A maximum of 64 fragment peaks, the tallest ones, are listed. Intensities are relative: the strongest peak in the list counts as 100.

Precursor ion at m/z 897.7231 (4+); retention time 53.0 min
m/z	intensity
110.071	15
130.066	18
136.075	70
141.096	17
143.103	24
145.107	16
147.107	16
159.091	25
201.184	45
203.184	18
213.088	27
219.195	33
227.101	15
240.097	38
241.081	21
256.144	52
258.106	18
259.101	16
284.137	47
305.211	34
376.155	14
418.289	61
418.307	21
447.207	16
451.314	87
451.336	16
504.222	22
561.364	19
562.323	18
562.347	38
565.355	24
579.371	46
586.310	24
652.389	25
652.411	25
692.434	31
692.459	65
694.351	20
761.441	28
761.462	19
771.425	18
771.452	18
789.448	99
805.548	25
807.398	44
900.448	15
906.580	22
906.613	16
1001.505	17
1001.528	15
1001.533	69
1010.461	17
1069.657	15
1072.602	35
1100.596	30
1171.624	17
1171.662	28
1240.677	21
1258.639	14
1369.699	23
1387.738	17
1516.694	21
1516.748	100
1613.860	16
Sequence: (+304.21)-IFSHPDVASEEPWYGIEQEYTLLQK(+304.21) (high)
Modified residues: an iTRAQ 8-plex tag on the N-terminus and an iTRAQ 8-plex tag on K25
Chemical formula: C152[13C]14H247N37[15N]2O49
Share of listed intensity explained: 70%
Bonds covered: 18 of 24
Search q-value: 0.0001
Residues whose order the peaks leave open: P5-D6, Y14-E19
Identified fragments: 110.07 (imm(H)), 136.08 (imm(Y)), 159.09 (imm(W)), 227.10 (int EP), 240.10 (int EQ-H2O), 256.14 (int PW-CO), 258.11 (int EQ), 284.14 (int PW), 305.21 (whole tag), 418.29 (b1), 451.31 (y1), 504.22 (int PWYG), 561.36 (y2-H2O), 562.35 (y2-NH3), 565.36 (b2), 579.37 (y2), 586.31 (b8(2+)), 652.39 (b3), 692.46 (y3), 694.35 (b10(2+)), 771.45 (b4-H2O), 789.45 (b4), 805.55 (y4), 807.40 (b12(2+)), 900.45 (b13(2+)), 906.58 (y5), 1001.51 (b15-H2O(2+)), 1001.53 (b6), 1069.66 (y6), 1072.60 (a7), 1100.60 (b7), 1171.62 (b8), 1240.68 (b9-H2O), 1258.64 (b9), 1369.70 (b10-H2O), 1387.74 (b10), 1516.75 (b11)

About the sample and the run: The origin of the sample is Arachis hypogaea. Sample conditions: run type: fraction series; material: shell; extract: high-pH reversed-phase peptide fraction; itraq channels: mixed treatment conditions. The protease here was trypsin. The instrument was TripleTOF 5600.